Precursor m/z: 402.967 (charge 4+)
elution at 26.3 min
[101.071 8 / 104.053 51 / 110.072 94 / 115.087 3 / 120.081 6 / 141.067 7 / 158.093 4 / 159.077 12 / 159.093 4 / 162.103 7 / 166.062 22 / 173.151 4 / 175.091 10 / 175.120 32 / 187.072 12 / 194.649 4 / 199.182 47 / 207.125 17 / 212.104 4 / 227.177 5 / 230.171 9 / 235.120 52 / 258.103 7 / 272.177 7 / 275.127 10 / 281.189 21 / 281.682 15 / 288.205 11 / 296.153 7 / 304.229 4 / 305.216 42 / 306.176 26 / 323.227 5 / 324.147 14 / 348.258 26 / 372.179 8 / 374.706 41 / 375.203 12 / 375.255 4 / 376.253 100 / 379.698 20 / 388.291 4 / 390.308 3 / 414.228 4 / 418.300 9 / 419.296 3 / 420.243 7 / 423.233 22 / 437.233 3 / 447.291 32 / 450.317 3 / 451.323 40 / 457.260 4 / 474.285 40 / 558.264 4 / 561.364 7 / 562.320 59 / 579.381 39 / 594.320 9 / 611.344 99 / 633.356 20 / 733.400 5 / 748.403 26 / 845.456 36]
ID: (+304.21)-AADAMPHHWIR (99%)
Share of listed intensity explained: 72% | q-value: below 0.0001
Assigned peaks:
  104.053 Imm-M
  110.072 Imm-H
  158.093 y1-17
  159.077 int AD-28
  159.093 Imm-W
  175.120 y1
  187.072 int AD
  207.125 int PH-28
  235.120 int PH
  275.127 int HH
  288.205 y2
  296.153 int HW-28
  305.216 intact tag
  306.176 y4^2+
  324.147 int HW
  348.258 a1
  372.179 int PHH
  374.706 y5^2+
  376.253 b1
  419.296 a2
  423.233 y6^2+
  437.233 int HWI
  447.291 b2
  457.260 y3-17
  474.285 y3
  558.264 int PHHW
  562.320 b3
  594.320 y4-17
  611.344 y4
  633.356 b4
  748.403 y5
  845.456 y6

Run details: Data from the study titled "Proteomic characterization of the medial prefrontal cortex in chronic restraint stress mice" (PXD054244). This sample is of Mus musculus origin. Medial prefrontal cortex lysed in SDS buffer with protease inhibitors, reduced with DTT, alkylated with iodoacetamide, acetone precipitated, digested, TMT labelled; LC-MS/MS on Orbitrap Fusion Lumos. The sample: material: medial prefrontal cortex. Protease used: trypsin. The instrument was Orbitrap Fusion Lumos.